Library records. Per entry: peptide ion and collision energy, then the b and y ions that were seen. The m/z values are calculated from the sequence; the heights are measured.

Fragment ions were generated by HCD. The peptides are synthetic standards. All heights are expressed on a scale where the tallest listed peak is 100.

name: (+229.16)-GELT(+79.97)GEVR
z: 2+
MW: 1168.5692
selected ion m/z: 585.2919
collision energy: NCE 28
Ion m/z, Rel. Int., ion
175.119, 23, y1
274.187, 100, y2
287.192, 1, b1
403.230, 2, y3
416.234, 9, b2
460.251, 50, y4
529.318, 7, b3
710.332, 2, b4
754.349, 2, y6
883.392, 1, y7
896.396, 15, b6
995.465, 5, b7
//

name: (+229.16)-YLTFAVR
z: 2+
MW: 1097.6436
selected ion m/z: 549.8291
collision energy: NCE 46
Ion m/z, Rel. Int., ion
175.119, 100, y1
274.187, 9, y2
345.224, 6, y3
393.234, 57, b1
492.293, 6, y4
506.318, 48, b2
593.341, 7, y5
607.365, 79, b3
706.425, 7, y6
754.434, 32, b4
825.471, 11, b5
//

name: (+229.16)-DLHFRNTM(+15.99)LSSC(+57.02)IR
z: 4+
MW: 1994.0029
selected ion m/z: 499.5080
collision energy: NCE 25
Ion m/z, Rel. Int., ion
175.119, 5, y1
268.136, 5, y4^2
288.203, 5, y2
298.174, 13, b3^2
311.652, 5, y5^2
345.197, 39, b1
371.872, 16, b7^3
420.883, 100, b8^3
448.234, 13, y3
458.281, 13, b2
458.578, 26, b9^3
487.589, 34, b10^3
506.780, 3, b6^2
513.250, 8, y12^3
535.266, 71, y4
550.945, 34, y13^3
557.304, 18, b7^2
595.340, 3, b3
622.298, 76, y5
627.308, 8, y10^2
630.821, 71, b8^2
687.364, 21, b9^2
700.842, 37, y11^2
730.880, 5, b10^2
735.382, 29, y6
//

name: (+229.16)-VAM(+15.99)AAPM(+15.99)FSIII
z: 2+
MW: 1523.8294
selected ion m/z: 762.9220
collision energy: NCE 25
Ion m/z, Rel. Int., ion
245.186, 14, y2
618.348, 6, b4
689.385, 100, b5
836.459, 5, y7
933.474, 10, b7
1080.542, 3, b8
1167.574, 6, b9
1280.658, 9, b10
//

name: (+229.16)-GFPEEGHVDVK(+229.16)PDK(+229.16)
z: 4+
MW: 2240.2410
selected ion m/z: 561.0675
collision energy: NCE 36
Ion m/z, Rel. Int., ion
287.192, 3, b1
294.681, 1, y3^2
376.276, 22, y1
434.260, 40, b2
465.950, 13, y8^3
473.310, 17, y4^2
484.957, 5, y9^3
491.303, 3, y2
492.243, 26, b7^2
522.845, 47, y5^2
527.972, 3, y10^3
531.313, 1, b3
541.777, 6, b8^2
551.972, 7, b11^3
580.358, 100, y6^2
588.355, 54, y3
599.291, 23, b9^2
603.337, 7, y12^3
622.665, 3, b13^3
629.892, 96, y7^2
648.825, 4, b10^2
652.359, 1, y13^3
660.355, 36, b4
698.422, 9, y8^2
726.932, 11, y9^2
789.398, 33, b5
791.454, 6, y10^2
827.454, 4, b11^2
846.419, 90, b6
855.975, 2, y11^2
904.501, 3, y12^2
945.613, 2, y4
983.478, 4, b7
1044.682, 1, y5
1159.709, 2, y6
1197.574, 2, b9
//

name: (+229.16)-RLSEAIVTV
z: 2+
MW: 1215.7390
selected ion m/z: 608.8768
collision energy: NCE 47
Ion m/z, Rel. Int., ion
118.086, 14, y1
219.134, 37, y2
358.219, 100, b4^2
386.271, 18, b1
393.737, 74, b5^2
450.279, 20, b6^2
499.355, 2, b2
499.813, 4, b7^2
586.387, 7, b3
715.430, 74, b4
786.467, 64, b5
899.551, 18, b6
998.620, 2, b7
//

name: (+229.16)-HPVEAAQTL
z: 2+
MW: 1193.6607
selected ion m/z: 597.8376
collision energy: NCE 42
Ion m/z, Rel. Int., ion
132.102, 11, y1
233.150, 16, y2
346.700, 71, b4^2
367.229, 100, b1
382.219, 57, b5^2
417.737, 5, b6^2
464.282, 6, b2
563.350, 13, b3
692.393, 22, b4
763.430, 18, b5
834.467, 13, b6
962.526, 2, b7
//

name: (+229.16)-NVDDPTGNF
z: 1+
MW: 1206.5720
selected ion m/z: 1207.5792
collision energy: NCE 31
Ion m/z, Rel. Int., ion
344.213, 13, b1
443.282, 9, b2
535.251, 4, y5
558.308, 28, b3
673.335, 100, b4
770.388, 3, b5
871.436, 5, b6
928.457, 4, b7
1042.500, 7, b8
//

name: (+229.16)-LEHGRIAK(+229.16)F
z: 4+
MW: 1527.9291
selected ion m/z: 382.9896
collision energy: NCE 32
Ion m/z, Rel. Int., ion
166.086, 17, y1
274.831, 11, b5^3
305.182, 9, b3^2
312.526, 5, b6^3
336.205, 8, b7^3
343.254, 44, b1
353.220, 14, y7^3
411.743, 15, b5^2
432.287, 3, y5^2
455.291, 9, b8^3
460.798, 100, y6^2
472.297, 66, b2
523.344, 20, y2
529.327, 29, y7^2
593.848, 9, y8^2
594.381, 13, y3
609.356, 4, b3
707.465, 9, y4
//

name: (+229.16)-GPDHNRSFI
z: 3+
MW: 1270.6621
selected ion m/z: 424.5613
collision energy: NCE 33
Ion m/z, Rel. Int., ion
132.102, 16, y1
279.170, 4, y2
287.192, 26, b1
318.669, 14, b4^2
375.690, 5, b5^2
384.244, 1, b2
387.206, 32, y6^2
453.741, 13, b6^2
493.246, 2, y8^2
497.257, 23, b7^2
499.271, 100, b3
522.303, 9, y4
570.791, 20, b8^2
636.346, 45, y5
773.405, 6, y6
888.432, 2, y7
//

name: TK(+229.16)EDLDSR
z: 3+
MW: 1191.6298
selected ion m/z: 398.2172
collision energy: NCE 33
Ion m/z, Rel. Int., ion
175.119, 20, y1
262.151, 100, y2
377.178, 43, y3
459.313, 54, b2
490.262, 29, y4
546.298, 17, y7^2
588.355, 7, b3
605.289, 26, y5
703.382, 10, b4
734.332, 21, y6
//